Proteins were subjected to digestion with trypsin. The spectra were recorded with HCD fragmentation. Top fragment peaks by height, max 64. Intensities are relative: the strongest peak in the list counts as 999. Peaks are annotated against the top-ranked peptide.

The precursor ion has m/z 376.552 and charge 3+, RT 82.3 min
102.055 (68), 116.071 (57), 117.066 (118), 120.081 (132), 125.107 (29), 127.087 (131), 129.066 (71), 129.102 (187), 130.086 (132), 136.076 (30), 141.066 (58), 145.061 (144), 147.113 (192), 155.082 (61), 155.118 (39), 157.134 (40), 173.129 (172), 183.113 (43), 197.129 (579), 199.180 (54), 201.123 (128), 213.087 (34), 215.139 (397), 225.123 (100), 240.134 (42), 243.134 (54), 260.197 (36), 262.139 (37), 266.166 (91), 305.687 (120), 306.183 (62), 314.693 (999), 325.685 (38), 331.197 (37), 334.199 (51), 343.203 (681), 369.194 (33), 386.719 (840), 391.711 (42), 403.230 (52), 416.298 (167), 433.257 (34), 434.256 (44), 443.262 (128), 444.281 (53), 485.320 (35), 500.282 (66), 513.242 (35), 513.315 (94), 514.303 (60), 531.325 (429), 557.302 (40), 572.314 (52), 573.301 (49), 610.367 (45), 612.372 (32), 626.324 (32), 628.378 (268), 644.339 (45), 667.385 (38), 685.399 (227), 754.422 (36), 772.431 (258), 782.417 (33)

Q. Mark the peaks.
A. 147.113 y1+, 260.197 y2+, 416.298 y3+, 531.325 y4+, 266.166 y4++, 628.378 y5+, 314.693 y5++, 685.399 y6+, 343.203 y6++, 772.431 y7+, 386.719 y7++, 443.262 y8++, 243.134 b2+, 129.102 y1-H2O+, 130.086 y1-NH3+, 513.315 y4-H2O+, 514.303 y4-NH3+, 754.422 y7-H2O+, 434.256 y8-H2O++, 225.123 b2-H2O+, 102.055 a1+, 215.139 a2+, 117.066 SG-CO internal, 127.087 GP-CO internal, 145.061 SG internal, 155.082 GP internal, 173.129 LS-CO internal, 183.113 LS-H2O internal, 201.123 LS internal, 213.087 PN[Deamidated] internal

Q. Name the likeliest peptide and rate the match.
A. ELLSGPN[Deamidated]RLK [very high, 99%]

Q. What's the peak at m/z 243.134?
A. The signal at m/z 243.134 corresponds to b2+, namely the first 2 residues (EL), charge 1+.

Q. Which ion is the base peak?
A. Peak m/z 314.693 -> y5++: the last 5 residues (PNRLK), charge 2+.

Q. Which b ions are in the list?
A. b2.